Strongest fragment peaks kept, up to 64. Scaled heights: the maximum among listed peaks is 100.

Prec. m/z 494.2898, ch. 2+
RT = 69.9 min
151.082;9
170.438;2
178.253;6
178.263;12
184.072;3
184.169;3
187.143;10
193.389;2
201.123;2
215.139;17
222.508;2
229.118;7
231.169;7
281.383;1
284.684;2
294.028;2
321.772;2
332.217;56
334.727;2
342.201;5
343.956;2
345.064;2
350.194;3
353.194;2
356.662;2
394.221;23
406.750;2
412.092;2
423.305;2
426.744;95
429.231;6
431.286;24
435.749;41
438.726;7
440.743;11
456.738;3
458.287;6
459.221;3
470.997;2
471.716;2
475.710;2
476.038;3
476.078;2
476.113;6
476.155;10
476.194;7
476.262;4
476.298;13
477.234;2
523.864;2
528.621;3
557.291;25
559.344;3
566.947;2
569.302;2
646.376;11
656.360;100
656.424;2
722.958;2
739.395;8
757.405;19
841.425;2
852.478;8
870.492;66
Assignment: VEISQVTIV (prob. 0.99)
Formula: C44H78N10O15
Monoisotopic mass: 986.5648 Da
Backbone bonds with an ion: 7 of 8
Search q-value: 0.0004
Source protein: Replication protein A 32 kDa subunit (RPA2, P15927)
Location: 69-77
Taxon: Homo sapiens
Order taken from the database: V1-E2
What each peak is:
151.082;9 none
170.438;2 none
178.253;6 none
178.263;12 none
184.072;3 none
184.169;3 none
187.143;10 int TI-CO
193.389;2 none
201.123;2 a2
215.139;17 int TI
222.508;2 none
229.118;7 b2
231.169;7 y2
281.383;1 none
284.684;2 none
294.028;2 none
321.772;2 none
332.217;56 y3
334.727;2 none
342.201;5 b3
343.956;2 none
345.064;2 none
350.194;3 none
353.194;2 none
356.662;2 none
394.221;23 none
406.750;2 none
412.092;2 none
423.305;2 none
426.744;95 none
429.231;6 b4
431.286;24 y4
435.749;41 none
438.726;7 none
440.743;11 none
456.738;3 none
458.287;6 none
459.221;3 none
470.997;2 none
471.716;2 none
475.710;2 none
476.038;3 none
476.078;2 none
476.113;6 none
476.155;10 none
476.194;7 none
476.262;4 none
476.298;13 none
477.234;2 none
523.864;2 none
528.621;3 none
557.291;25 b5
559.344;3 y5
566.947;2 none
569.302;2 none
646.376;11 y6
656.360;100 b6
656.424;2 none
722.958;2 none
739.395;8 b7-H2O
757.405;19 b7
841.425;2 none
852.478;8 b8-H2O
870.492;66 b8

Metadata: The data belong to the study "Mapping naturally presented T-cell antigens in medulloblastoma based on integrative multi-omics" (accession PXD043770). Origin (species): Homo sapiens. Tissue lysed in CHAPS buffer; HLA-I (W6/32) and HLA-II (Tü39/L243) immunoaffinity purification, TFA elution, ultrafiltration; some ZipTip C18 desalted, others direct injection; label-free DDA on Orbitrap Fusion Lumos. Experimental condition: material: brain tumor tissue; clinical group: medulloblastoma; extract: HLA class I immunoprecipitation (W6/32). The experiment did not involve protease digestion of the sample. Mass spectrometer: Orbitrap Fusion Lumos. Fragmentation method: CID.